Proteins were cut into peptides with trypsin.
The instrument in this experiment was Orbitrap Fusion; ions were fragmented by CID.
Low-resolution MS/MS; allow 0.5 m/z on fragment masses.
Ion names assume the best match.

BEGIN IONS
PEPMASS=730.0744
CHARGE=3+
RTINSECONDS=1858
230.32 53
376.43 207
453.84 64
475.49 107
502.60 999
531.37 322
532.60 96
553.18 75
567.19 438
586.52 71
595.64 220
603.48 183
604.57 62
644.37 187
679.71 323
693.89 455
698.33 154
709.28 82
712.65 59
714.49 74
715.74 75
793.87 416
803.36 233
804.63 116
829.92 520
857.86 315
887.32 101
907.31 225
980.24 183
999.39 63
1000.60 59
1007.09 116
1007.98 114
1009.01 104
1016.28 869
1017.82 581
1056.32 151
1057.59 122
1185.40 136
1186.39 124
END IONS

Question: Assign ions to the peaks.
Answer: {"376.43": "y1", "475.49": "y2", "502.60": "b5 2+", "531.37": "b3", "567.19": "b6 2+", "595.64": "b7 2+", "603.48": "y3", "604.57": "y3 M+1", "714.49": "y4-H2O", "793.87": "b11 2+", "803.36": "y5", "829.92": "y11 2+", "857.86": "b12 2+", "887.32": "y12 2+", "907.31": "b13 2+", "999.39": "y7", "1185.40": "y9", "1186.39": "y9 M+1"}

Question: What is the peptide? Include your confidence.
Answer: [TMT6plex]-GEDK[TMT6plex]DEGPVAEQVK[TMT6plex]
Confidence in the match: high, 99%

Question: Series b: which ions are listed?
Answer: b3, b5, b6, b7, b11, b12 and b13.

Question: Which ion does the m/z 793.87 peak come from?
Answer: Assignment for m/z 793.87: b11 2+, i.e. the first 11 residues (GEDKDEGPVAE), charge 2+.